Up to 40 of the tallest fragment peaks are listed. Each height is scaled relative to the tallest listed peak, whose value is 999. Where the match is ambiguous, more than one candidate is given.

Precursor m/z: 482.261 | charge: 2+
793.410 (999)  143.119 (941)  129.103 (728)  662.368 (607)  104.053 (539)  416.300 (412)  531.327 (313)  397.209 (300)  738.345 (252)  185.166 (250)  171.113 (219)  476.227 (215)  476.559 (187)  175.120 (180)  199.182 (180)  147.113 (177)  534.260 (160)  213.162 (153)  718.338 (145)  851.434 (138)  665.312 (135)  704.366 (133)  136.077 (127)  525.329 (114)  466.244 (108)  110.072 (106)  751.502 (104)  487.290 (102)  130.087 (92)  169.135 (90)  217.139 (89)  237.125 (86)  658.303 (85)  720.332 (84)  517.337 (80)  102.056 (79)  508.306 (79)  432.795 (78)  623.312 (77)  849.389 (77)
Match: GIMMDLRK
Certainty: 0.99
Runners-up: none
Molecular formula: C40H74N12O11S2
Calculated mass: 962.5041 Da
Share of listed intensity explained: 59%
Backbone bonds with an ion: 5 of 7
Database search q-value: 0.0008
Source protein: Uroporphyrinogen decarboxylase (DEACI_1430, A0A8S0XW31)
Protein's organism: Acididesulfobacillus acetoxydans
Observed mass: 962.507 Da
Stretches of unproven order: G1-I2, L6-R7
Peak identities:
147.113  y1
416.300  y3
531.327  y4
662.368  y5
793.410  y6
397.209  y6^2+
171.113  b2
129.103  y1-H2O
130.087  y1-NH3
143.119  a2
104.053  imm. M

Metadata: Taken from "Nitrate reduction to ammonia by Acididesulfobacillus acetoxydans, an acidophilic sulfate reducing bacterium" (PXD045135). Organism: Acididesulfobacillus acetoxydans. Sample conditions: strain: DSM 29876; material: cells; medium: anoxic basal medium with glycerol and yeast extract; time: mid-exponential phase; treatment: sulfate as electron acceptor (20 mM sulfate). Protein digestion was performed with trypsin. Instrument used: Orbitrap Exploris 480. Fragmentation used: HCD.